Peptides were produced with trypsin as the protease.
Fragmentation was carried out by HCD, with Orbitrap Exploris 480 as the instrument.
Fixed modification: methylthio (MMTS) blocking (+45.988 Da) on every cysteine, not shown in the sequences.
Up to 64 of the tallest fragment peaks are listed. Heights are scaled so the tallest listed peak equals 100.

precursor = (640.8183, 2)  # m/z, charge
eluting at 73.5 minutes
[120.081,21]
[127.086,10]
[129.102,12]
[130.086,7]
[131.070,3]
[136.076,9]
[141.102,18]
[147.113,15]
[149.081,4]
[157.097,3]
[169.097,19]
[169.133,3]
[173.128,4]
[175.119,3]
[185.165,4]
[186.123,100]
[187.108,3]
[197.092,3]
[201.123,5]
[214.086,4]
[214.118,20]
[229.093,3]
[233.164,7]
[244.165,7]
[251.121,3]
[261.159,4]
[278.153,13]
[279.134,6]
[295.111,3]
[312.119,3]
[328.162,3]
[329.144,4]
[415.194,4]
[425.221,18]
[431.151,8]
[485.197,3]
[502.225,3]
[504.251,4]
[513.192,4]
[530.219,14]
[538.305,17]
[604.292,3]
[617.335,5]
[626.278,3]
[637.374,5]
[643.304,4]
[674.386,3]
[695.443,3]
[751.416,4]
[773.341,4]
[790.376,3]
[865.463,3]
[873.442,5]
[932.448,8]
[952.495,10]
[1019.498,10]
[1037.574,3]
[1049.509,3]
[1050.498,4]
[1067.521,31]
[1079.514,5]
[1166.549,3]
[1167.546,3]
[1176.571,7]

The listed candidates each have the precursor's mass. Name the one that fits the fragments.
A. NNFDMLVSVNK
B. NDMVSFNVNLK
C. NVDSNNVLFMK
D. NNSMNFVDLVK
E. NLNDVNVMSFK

(C)
Matching the b and y ions to the spectrum gives 3 for A, 1 for B, 12 for C, 2 for D and 1 for E.

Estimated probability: 99%
Interpreted peaks: immonium F 120.081, y1-H2O 129.102, y1-NH3 130.086, y1 147.113, a2 186.123, b2-NH3 197.092, b2 214.118, int NN 229.093, int LF-CO 233.164, int LF 261.159, y2 278.153, b3-NH3 312.119, int NNV 328.162, b3 329.144, int SNNV 415.194, y3 425.221, int DSNN 431.151, a5 502.225, b5-NH3 513.192, b5 530.219, y4 538.305, y5 637.374, y6 751.416, y7 865.463, y8 952.495, y9-H2O 1049.509, y9-NH3 1050.498, y9 1067.521